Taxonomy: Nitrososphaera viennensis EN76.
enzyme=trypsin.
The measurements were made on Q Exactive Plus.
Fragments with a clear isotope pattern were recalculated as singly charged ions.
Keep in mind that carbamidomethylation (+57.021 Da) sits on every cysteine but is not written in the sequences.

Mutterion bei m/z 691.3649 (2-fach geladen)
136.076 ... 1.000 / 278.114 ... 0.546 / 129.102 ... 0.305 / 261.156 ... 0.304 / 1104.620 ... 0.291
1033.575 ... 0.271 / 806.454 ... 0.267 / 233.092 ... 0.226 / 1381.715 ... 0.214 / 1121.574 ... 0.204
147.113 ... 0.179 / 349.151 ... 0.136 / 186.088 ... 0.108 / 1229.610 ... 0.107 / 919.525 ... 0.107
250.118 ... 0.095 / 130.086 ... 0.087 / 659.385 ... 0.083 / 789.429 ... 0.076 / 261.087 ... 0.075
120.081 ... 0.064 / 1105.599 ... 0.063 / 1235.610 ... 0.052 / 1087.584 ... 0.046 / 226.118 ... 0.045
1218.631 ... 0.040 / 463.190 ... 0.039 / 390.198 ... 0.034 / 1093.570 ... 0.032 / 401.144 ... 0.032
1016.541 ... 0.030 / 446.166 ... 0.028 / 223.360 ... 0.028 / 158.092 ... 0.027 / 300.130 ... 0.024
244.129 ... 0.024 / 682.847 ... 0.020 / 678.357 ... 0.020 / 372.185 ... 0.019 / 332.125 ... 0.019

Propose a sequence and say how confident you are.
YNANIFRLENK [99%]

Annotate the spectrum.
{"y1": 147.11, "y2": 261.16, "y3": 390.20, "y5": 659.39, "y6": 806.45, "y7": 919.53, "y8": 1033.58, "y9": 1104.62, "b2": 278.11, "b3": 349.15, "b4": 463.19, "b9": 1121.57, "b10": 1235.61, "y1-H2O": 129.10, "y1-NH3": 130.09, "y2-NH3": 244.13, "y3-H2O": 372.19, "y6-NH3": 789.43, "y8-NH3": 1016.54, "y9-NH3": 1087.58, "b2-NH3": 261.09, "b3-NH3": 332.13, "b4-NH3": 446.17, "a2": 250.12, "prec-NH3 2+": 682.85, "prec": 1381.72, "int(NA-CO)": 158.09, "int(NA)": 186.09, "int(NAN)": 300.13, "imm. F": 120.08, "imm. Y": 136.08}

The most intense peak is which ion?
m/z 136.076 is identified as imm. Y, representing the immonium ion of tyrosine.

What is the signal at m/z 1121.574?
Peak m/z 1121.574 -> b9: the first 9 residues (YNANIFRLE), charge 1+.

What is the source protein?
Proteasome subunit beta (psmB2, A0A060HI51), residues 80 to 90.

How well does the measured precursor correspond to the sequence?
That is an error of +0.2 ppm, since the calculated m/z is 691.3648.